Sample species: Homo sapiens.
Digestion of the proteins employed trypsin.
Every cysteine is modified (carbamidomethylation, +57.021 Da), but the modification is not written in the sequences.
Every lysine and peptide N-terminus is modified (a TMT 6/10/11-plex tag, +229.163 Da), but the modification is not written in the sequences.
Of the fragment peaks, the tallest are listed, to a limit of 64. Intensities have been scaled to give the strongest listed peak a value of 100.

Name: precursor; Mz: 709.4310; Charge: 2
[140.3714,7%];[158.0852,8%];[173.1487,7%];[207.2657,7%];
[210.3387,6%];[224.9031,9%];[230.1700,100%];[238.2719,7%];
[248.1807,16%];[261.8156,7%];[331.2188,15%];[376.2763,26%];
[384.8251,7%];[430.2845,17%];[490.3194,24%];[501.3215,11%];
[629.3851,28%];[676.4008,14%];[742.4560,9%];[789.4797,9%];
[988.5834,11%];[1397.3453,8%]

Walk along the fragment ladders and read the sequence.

The precursor is at m/z 709.4310, its charge is 2+, and its neutral mass is 1416.847 Da.

Take water plus a proton (19.018) as the start and read the y series from the C-terminus:
y1 376.2763: +357.2585 = K(+229.16)
y2 490.3194: +114.0431 = N
y3 676.4008: +186.0814 = W
y4 789.4797: +113.0789 = L/I
y6 988.5834: +199.1037 = a gap that fits A + Q (order open)
Delta mass, final y ion to intact peptide (MH+): 429.27 = a gap that fits L/I + S, or T + V, after taking off the terminal +229.16 (order open)

With a proton (1.007) as the starting point, the b ladder from the N-terminus reads:
b1 331.2188: +330.2115 = T with the terminal +229.16
b2 430.2845: +99.0657 = V
b3 501.3215: +71.0370 = A
b4 629.3851: +128.0636 = Q
b5 742.4560: +113.0709 = L/I
Whole peptide (MH+, less water) minus the last b ion: 657.39 = a gap that this step does not resolve

Result: TVAQLWNK, 1416.849 Da (calculated). The masses do not tell L from I, so that choice is not read from the ladders.

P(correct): 99%
Labelled peaks: 376.2763: y1 | 490.3194: y2 | 676.4008: y3 | 789.4797: y4 | 988.5834: y6 | 331.2188: b1 | 430.2845: b2 | 501.3215: b3 | 629.3851: b4 | 742.4560: b5 | 230.1700: cleaved tag